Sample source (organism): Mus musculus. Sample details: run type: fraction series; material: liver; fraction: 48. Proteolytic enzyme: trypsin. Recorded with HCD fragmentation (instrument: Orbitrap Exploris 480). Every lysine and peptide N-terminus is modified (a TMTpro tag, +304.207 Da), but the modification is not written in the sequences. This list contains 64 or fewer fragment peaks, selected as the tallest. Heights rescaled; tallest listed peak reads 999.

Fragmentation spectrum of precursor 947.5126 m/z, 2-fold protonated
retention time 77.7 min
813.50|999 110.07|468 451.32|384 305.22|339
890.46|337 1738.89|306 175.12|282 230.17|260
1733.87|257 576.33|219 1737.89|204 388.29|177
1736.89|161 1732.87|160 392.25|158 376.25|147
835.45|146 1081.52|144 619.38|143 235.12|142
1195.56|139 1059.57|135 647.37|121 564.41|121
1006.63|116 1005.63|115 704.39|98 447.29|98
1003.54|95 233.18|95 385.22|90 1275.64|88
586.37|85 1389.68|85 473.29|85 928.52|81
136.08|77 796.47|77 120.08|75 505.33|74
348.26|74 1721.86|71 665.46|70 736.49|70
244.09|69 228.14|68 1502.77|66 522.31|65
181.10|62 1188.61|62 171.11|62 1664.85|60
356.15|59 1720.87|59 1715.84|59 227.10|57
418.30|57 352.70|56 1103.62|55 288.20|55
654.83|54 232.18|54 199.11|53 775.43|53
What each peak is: 175.12 y1, 288.20 y2, 473.29 y4, 586.37 y5, 813.50 y7, 928.52 y8, 1059.57 y9, 1188.61 y10, 1275.64 y11, 1389.68 y12, 1502.77 y13, 392.25 b1, 505.33 b2, 619.38 b3, 835.45 b5, 1081.52 b7, 1195.56 b8, 385.22 y3-NH3, 796.47 y7-NH3, 305.22 tag ion
Ranking:
* SLNSEMDNILANLR (prob. 99%)
Error: +8.2 ppm | Backbone bonds with an ion: 12 of 13 | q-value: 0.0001 | From protein: Trifunctional enzyme subunit alpha, mitochondrial (Hadha, Q8BMS1) | Residues: 647-660 | Residues the ladder does not order: A11-N12